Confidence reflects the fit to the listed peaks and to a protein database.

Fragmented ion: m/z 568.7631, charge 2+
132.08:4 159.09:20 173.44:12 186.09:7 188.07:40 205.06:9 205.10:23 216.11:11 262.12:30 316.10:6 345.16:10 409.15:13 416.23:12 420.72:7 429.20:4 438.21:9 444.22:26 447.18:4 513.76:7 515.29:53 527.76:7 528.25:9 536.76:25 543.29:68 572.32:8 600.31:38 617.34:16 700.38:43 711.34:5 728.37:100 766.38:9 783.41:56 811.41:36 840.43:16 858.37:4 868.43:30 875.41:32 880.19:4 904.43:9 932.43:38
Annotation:
205.10: y1
262.12: y2
409.15: y3
444.22: b4
543.29: b5
600.31: b6
728.37: b7
875.41: b8
438.21: b8^2+
932.43: b9
345.16: y3-CH4SO
711.34: b7-NH3
811.41: b8-CH4SO
858.37: b8-NH3
429.20: b8-H2O^2+
868.43: b9-CH4SO
416.23: a4
515.29: a5
572.32: a6
700.38: a7
904.43: a9
536.76: p-CH4SO^2+
186.09: int(GQ)
205.06: int(M[+15.9949]G)
159.09: Imm-W
Top candidate: RESAVGQM[+15.9949]GW (99%)
Mods: oxidation on M8
Elemental formula: C47H73N15O16S
Theoretical neutral mass: 1135.5080 Da
Intensity explained: 76%
Bond coverage: 6 of 9
From protein: 182 kDa tankyrase-1-binding protein (TNKS1BP1, Q9C0C2)
Location: 1185-1194
Organism: Homo sapiens
Order not fixed by the main ion series: R1-A4

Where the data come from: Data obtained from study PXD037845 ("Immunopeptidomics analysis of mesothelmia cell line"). Species of origin: Homo sapiens. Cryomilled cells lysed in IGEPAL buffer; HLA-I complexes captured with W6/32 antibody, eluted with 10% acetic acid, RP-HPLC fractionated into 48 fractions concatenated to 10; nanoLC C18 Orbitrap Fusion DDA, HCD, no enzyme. The peptides under study were measured in the absence of a protease digestion step. Acquired on Orbitrap Fusion.